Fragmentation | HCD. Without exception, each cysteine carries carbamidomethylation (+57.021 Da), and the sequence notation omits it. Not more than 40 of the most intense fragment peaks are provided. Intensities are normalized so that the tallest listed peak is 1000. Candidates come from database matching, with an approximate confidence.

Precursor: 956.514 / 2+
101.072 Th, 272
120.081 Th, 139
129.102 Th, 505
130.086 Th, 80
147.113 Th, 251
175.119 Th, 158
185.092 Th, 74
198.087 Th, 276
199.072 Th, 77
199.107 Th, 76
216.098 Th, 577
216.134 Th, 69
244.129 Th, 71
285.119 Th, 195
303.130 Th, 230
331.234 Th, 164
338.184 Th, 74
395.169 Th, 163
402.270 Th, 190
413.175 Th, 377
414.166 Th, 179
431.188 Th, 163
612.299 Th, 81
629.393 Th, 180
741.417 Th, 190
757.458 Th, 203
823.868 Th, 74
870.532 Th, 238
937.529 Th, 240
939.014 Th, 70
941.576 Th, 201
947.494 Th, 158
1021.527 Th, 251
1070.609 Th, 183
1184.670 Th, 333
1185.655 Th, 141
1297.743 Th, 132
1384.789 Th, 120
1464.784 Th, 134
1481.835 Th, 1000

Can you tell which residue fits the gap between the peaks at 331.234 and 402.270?
The observed gap, 71.036, agrees with the residue mass of alanine (A), 71.037.

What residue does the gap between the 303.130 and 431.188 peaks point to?
The spacing of 128.058 matches glutamine (Q), whose residue mass is 128.059.

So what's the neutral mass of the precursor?
1911.013 Da = 2 × (m/z − 1.00728).

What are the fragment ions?
y1 147.11, y3 331.23, y4 402.27, y6 629.39, y7 757.46, y8 870.53, y9 941.58, y10 1070.61, y11 1184.67, y12 1297.74, y13 1384.79, y14 1481.84, y14^2+ 741.42, b2 216.10, b3 303.13, b4 431.19, y1-H2O 129.10, y1-NH3 130.09, y14-NH3 1464.78, b2-H2O 198.09, b2-NH3 199.07, b3-H2O 285.12, b4-H2O 413.18, b4-NH3 414.17, a1 101.07, precursor-H2O^2+ 947.49, internal PS 185.09, internal PSLNEA 612.30

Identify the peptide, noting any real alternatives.
QSSQPSLNEAIQNLAAIK
Confidence: 99%
Could also be: none